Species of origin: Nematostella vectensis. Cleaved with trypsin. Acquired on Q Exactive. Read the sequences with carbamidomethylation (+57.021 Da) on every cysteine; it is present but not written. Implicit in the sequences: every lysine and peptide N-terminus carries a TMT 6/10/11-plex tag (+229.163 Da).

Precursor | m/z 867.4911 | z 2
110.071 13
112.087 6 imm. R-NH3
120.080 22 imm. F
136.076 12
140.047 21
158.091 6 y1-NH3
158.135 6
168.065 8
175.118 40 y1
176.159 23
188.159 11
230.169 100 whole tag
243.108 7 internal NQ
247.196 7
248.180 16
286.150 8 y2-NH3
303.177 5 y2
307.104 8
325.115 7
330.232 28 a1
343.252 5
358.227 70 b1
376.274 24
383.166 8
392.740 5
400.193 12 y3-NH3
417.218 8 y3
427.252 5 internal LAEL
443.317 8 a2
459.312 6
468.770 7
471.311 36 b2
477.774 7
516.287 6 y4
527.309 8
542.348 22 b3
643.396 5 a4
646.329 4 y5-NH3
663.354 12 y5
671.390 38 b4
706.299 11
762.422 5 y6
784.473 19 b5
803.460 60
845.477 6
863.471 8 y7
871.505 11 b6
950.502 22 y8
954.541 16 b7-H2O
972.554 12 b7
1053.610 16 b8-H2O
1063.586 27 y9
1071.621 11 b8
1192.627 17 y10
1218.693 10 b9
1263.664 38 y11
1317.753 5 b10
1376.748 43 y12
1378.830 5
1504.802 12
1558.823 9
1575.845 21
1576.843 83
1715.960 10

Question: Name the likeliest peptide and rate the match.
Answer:
- QLAELSTVFVNQR, 99%

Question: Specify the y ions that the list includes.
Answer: y1, y2, y3, y4, y5, y6, y7, y8, y9, y10, y11 and y12.

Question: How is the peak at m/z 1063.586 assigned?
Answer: The peak at m/z 1063.586 comes from y9, that is, the last 9 residues (LSTVFVNQR), charge 1+.